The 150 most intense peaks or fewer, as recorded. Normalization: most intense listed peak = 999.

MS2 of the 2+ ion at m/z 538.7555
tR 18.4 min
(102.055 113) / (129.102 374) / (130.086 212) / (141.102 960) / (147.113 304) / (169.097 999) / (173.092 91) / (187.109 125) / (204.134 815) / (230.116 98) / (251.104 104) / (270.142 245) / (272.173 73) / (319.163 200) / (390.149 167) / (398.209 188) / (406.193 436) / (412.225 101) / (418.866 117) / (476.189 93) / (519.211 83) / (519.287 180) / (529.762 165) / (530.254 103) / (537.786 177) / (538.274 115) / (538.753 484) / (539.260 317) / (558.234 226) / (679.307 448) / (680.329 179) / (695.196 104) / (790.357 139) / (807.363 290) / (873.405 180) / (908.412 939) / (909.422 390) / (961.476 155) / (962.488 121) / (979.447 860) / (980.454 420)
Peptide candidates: {"PATQC[+57.0215]ISDGK": 0.99}
PTMs: carbamidomethylation on C5
Chemical formula: C43H73N13O17S
Precursor error: -0.3 ppm
Bond coverage: 9 of 9
From protein: Inhibitor of nuclear factor kappa-B kinase subunit beta (IKBKB, O14920)
Protein's organism: Homo sapiens
Neutral mass: 1075.496 Da
Assignments:
y1-H2O: 129.102
y1-NH3: 130.086
a2: 141.102
y1: 147.113
b2: 169.097
internal-AT: 173.092
y2-NH3: 187.109
y2: 204.134
b3: 270.142
y3: 319.163
b4: 398.209
y4: 406.193
precursor^2+: 538.753
precursor^2+ 13C: 539.260
b5: 558.234
y6: 679.307
y7: 807.363
y8: 908.412
y8 13C: 909.422
y9: 979.447
y9 13C: 980.454

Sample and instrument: The biological source of the sample is Homo sapiens. Digestion: trypsin. Fragmentation = HCD.